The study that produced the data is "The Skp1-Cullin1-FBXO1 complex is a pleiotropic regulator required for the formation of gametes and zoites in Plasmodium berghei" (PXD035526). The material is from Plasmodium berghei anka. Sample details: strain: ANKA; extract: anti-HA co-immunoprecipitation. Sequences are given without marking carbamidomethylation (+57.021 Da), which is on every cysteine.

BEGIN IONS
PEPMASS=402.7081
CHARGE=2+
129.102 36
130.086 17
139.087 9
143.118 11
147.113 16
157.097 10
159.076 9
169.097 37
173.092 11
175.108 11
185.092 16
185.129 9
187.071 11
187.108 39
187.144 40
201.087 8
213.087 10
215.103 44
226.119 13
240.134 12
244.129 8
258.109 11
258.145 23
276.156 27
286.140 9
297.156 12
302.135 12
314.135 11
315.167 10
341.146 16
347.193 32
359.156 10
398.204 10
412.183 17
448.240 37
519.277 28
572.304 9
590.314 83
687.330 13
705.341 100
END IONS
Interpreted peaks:
129.10  y(1)-H2O
130.09  y(1)-NH3
147.11  y(1)
159.08  int. N[Deamidated]A-CO
173.09  int. AE-CO
187.07  int. N[Deamidated]A
187.11  a(2)
201.09  int. AE
215.10  b(2)
244.13  int. N[Deamidated]K
258.15  y(2)-H2O
276.16  y(2)
315.17  int. KN[Deamidated]A
347.19  y(3)
359.16  int. N[Deamidated]KN[Deamidated]
572.30  y(5)-H2O
590.31  y(5)
687.33  y(6)-H2O
705.34  y(6)
Candidate: VN[Deamidated]KN[Deamidated]AEK (confidence 99%)
Modifications: deamidation on N2 and deamidation on N4; Precursor error: -1.1 ppm; Neutral mass: 803.402 Da; Stretches of unproven order: K3-N4